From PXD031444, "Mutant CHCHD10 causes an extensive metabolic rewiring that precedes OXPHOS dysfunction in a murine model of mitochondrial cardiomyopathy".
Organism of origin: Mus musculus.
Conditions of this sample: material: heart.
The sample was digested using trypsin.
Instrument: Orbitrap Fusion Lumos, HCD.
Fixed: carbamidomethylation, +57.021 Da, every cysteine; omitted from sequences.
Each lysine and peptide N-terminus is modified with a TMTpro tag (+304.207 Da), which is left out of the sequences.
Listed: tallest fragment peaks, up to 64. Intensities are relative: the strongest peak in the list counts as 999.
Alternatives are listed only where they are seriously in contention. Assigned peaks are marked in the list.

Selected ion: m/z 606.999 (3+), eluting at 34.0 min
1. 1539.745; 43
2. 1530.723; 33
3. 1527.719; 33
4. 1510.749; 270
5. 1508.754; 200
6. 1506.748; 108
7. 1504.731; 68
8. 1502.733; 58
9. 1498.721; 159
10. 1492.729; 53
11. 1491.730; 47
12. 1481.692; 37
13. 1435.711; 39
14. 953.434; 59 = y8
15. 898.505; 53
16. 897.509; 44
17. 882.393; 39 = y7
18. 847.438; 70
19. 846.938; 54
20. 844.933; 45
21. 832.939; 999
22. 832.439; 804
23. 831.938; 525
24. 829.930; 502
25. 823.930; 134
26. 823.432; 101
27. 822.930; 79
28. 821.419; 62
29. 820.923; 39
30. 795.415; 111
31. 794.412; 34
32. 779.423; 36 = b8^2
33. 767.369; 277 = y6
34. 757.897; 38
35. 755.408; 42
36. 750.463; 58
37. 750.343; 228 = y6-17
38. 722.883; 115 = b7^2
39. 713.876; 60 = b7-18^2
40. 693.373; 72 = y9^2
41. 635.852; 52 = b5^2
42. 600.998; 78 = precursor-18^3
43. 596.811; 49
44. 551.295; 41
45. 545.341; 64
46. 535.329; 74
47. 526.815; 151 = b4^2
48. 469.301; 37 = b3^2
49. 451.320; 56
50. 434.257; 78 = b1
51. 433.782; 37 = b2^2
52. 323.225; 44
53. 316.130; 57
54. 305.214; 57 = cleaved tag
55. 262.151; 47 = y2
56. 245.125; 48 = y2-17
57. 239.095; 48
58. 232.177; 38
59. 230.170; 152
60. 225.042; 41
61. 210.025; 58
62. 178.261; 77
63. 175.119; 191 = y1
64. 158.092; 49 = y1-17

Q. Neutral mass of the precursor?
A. Computed: 1817.975 Da. Method: (m/z − 1.00728) × 3.

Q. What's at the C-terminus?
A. It is arginine (R).

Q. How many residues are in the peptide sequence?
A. Number of residues: 10.

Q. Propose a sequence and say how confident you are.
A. EKADW(diox)SSLSR, highly likely, 90%